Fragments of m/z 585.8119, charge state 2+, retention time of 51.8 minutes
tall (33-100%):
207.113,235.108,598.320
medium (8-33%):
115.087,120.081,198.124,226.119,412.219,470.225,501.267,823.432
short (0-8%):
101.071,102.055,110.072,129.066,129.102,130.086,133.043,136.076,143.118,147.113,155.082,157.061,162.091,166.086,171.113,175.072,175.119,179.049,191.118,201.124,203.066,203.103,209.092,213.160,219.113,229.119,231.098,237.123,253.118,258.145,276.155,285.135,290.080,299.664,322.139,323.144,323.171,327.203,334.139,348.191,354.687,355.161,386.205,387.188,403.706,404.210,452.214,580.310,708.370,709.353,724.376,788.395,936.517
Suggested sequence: SFLPQPPQEK (0.99)
Molecular formula: C54H83N13O16
Calculated mass: 1169.6081 Da
Matched intensity: 78%
Cleavages seen: 7 of 9
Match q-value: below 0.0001
Protein match: Collagen alpha-1(I) chain (COL1A1, P02452)
Position in protein: 1199-1208
Measured neutral mass: 1169.609 Da
Stretches of unproven order: S1-F2, P4-Q5
Ion assignments:
101.071 immonium Q
102.055 immonium E
120.081 immonium F
129.102 y1-18
130.086 y1-17
147.113 y1
198.124 int. PQ-28
207.113 a2
226.119 int. PQ
235.108 b2
258.145 y2-18
276.155 y2
299.664 y5(2+)
323.171 int. PQP
348.191 b3
354.687 y6-18(2+)
355.161 int. PQE
386.205 y3-18
387.188 y3-17
403.706 y7-17(2+)
404.210 y3
412.219 y7(2+)
452.214 int. PPQE
501.267 y4
580.310 y5-18
598.320 y5
708.370 y6-18
709.353 y6-17
823.432 y7
936.517 y8

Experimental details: Sample origin: Homo sapiens. Sample details: material: brain microvessels; extract: tryptic peptides (FASP). The digestion used trypsin. Acquisition: HCD on Q Exactive HF.